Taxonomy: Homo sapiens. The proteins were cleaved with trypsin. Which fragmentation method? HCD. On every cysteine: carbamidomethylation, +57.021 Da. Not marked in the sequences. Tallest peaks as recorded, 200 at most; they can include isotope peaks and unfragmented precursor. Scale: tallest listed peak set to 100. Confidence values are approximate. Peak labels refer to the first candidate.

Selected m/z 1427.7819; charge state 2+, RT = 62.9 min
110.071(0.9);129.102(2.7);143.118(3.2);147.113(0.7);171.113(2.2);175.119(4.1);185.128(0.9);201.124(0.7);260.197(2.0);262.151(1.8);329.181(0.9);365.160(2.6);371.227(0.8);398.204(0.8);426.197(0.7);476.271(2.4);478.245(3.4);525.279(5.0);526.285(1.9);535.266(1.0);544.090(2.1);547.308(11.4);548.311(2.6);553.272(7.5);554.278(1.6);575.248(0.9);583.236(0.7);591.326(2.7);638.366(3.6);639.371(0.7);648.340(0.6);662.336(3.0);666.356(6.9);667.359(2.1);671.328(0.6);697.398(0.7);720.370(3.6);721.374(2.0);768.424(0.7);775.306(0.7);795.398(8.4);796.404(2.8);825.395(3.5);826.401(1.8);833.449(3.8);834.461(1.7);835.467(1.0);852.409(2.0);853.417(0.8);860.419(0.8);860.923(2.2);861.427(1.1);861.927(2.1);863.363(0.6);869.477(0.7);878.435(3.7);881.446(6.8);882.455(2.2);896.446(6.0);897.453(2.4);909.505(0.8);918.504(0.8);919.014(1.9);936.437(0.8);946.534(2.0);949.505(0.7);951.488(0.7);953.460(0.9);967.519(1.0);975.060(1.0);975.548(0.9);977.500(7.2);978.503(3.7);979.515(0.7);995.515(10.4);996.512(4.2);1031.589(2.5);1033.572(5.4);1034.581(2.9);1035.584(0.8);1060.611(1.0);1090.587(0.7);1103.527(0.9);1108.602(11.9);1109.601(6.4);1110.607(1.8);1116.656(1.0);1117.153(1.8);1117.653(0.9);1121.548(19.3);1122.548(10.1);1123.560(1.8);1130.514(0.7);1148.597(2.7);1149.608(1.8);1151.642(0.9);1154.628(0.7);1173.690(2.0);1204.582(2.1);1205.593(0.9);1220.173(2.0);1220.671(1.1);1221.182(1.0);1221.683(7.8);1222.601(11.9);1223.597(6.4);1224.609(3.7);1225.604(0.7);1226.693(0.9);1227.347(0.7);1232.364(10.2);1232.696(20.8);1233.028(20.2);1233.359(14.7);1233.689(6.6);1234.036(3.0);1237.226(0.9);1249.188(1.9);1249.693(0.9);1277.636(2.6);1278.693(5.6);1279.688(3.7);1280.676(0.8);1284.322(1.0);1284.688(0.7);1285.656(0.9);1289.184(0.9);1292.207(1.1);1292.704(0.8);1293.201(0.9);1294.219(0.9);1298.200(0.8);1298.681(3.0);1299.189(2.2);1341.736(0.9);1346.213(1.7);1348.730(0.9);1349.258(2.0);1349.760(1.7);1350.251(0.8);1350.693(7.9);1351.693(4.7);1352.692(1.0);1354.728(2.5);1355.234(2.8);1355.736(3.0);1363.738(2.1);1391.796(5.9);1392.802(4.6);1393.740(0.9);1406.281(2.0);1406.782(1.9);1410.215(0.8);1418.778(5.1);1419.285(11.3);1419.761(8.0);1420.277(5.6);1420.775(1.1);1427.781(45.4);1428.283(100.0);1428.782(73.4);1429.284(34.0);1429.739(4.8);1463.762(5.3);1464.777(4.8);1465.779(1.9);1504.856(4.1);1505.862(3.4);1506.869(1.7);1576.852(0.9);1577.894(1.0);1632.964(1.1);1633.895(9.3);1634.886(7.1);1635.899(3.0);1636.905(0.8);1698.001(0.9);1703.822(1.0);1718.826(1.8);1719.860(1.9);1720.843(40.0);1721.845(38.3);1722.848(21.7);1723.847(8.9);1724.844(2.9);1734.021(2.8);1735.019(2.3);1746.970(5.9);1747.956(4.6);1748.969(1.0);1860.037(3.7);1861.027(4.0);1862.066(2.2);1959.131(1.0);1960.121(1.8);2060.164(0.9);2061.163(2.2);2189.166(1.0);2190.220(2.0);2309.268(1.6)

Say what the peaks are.
147.113 y1 | 260.197 y2 | 476.271 y4 | 547.308 y5 | 662.336 y6 | 825.395 y7 | 953.460 y8 | 1121.548 y10 | 1222.601 y11 | 1350.693 y12 | 1463.762 y13 | 1576.852 y14 | 1633.895 y15 | 1746.970 y16 | 1860.037 y17 | 1959.131 y18 | 2060.164 y19 | 2189.166 y20 | 1151.642 y21²⁺ | 1220.173 y22²⁺ | 1292.207 y24²⁺ | 1348.730 y25²⁺ | 553.272 b6 | 666.356 b7 | 795.398 b8 | 896.446 b9 | 995.515 b10 | 1108.602 b11 | 1221.683 b12 | 1278.693 b13 | 1391.796 b14 | 1504.856 b15 | 1632.964 b16 | 1734.021 b17 | 1154.628 b22²⁺ | 1298.200 b25²⁺ | 1354.728 b26²⁺ | 129.102 y1-H2O | 371.227 y3-H2O | 936.437 y8-NH3 | 1103.527 y10-H2O | 1204.582 y11-H2O | 398.204 b5-H2O | 535.266 b6-H2O | 648.340 b7-H2O | 878.435 b9-H2O | 977.500 b10-H2O | 1090.587 b11-H2O | 1289.184 b25-H2O²⁺ | 1346.213 b26-NH3²⁺ | 525.279 a6 | 967.519 a10 | 1418.778 prec-H2O²⁺ | 1419.285 prec-NH3²⁺ | 1427.781 prec²⁺ | 143.118 int. LG-CO | 171.113 int. LG | 185.128 int. AL | 201.124 int. LS | 329.181 int. ALSG | 575.248 int. PAQYD | 110.071 imm(H) | 526.285 a6 13C | 548.311 y5 13C | 554.278 b6 13C | 667.359 b7 13C | 796.404 b8 13C | 826.401 y7 13C | 897.453 b9 13C | 978.503 b10-H2O 13C | 979.515 b10-H2O 13C2 | 996.512 b10 13C | 1109.601 b11 13C | 1110.607 b11 13C2 | 1122.548 y10 13C | 1123.560 y10 13C2 | 1205.593 y11-H2O 13C | 1220.671 y22²⁺ 13C | 1221.182 y22²⁺ 13C2 | 1223.597 y11 13C | 1224.609 y11 13C2 | 1225.604 y11 13C3 | 1279.688 b13 13C | 1292.704 y24²⁺ 13C | 1293.201 y24²⁺ 13C2 | 1351.693 y12 13C | 1352.692 y12 13C2 | 1355.234 b26²⁺ 13C | 1355.736 b26²⁺ 13C2 | 1392.802 b14 13C | 1428.283 prec²⁺ 13C | 1428.782 prec²⁺ 13C2 | 1429.284 prec²⁺ 13C3 | 1464.777 y13 13C | 1465.779 y13 13C2 | 1505.862 b15 13C | 1506.869 b15 13C2 | 1634.886 y15 13C | 1635.899 y15 13C2 | 1636.905 y15 13C3 | 1735.019 b17 13C | 1861.027 y17 13C | 1960.121 y18 13C

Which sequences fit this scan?
SALSGHLETVILGLLKTPAQYDASELK (almost certain)

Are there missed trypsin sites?
Number missed: 1, directly after K16.